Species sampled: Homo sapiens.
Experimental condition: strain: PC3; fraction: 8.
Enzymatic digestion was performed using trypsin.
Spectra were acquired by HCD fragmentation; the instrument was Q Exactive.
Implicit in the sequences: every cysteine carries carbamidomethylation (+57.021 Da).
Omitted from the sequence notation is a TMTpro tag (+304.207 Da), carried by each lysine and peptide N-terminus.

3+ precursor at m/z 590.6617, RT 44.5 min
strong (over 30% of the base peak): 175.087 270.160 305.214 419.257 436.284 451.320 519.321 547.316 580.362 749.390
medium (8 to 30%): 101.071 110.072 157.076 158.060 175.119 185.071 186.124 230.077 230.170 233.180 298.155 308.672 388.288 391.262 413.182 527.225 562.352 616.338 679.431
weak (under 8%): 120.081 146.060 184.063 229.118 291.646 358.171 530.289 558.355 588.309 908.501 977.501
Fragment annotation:
- imm(Q), 101.071
- int(ID), 229.118
- int(DN), 230.077
- whole tag, 305.214
- a(1), 391.262
- b(1), 419.257
- y(1), 451.320
- a(2), 519.321
- b(2)-NH3, 530.289
- b(2), 547.316
- y(2)-H2O, 562.352
- y(2), 580.362
- y(3), 679.431
- b(3), 749.390
- y(5), 908.501
- b(5), 977.501
Possible peptides:
  NQW(+15.99)IDNVEK (90%)
Elemental formula: C66[13C]14H126N16[15N]4O24; Theoretical neutral mass: 1768.9605 Da; Species: Homo sapiens